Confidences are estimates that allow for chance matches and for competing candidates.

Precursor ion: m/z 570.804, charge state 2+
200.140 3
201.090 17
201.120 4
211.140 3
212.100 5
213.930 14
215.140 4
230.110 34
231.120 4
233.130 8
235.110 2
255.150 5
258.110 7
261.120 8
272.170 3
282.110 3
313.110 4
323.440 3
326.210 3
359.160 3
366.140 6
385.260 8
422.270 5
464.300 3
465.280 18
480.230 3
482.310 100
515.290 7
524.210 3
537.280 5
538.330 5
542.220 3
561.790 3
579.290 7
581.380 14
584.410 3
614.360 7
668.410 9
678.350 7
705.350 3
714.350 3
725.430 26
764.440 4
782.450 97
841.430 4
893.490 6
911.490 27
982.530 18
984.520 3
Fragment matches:
385.260 → y3 +PIR
482.310 → y4 +P
581.380 → y5 +V
668.410 → y6 +S
725.430 → y7 +G
782.450 → y8 +G
911.490 → y9 +E
982.530 → y10 +A
230.110 → b3 +SAA
359.160 → b4 +E
464.300 → y4-H2O
465.280 → y4-NH3
764.440 → y8-H2O
893.490 → y9-H2O
212.100 → b3-H2O
542.220 → b7-H2O
561.790 → p-H2O++
258.110 → internal AEG
Suggested sequence: SAAEGGSVPPIR
Confidence: 0.99
Other possibilities: none found
Elemental formula: C48H81N15O17
Calculated monoisotopic mass: 1139.5935 Da
Bond coverage: 8 of 11
Protein's organism: Rattus norvegicus
Order not fixed by the main ion series: S1-A2, P10-R12

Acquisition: Organism(s): Rattus norvegicus. Protease used: trypsin. Measurements were performed with Q Exactive HF-X as the instrument.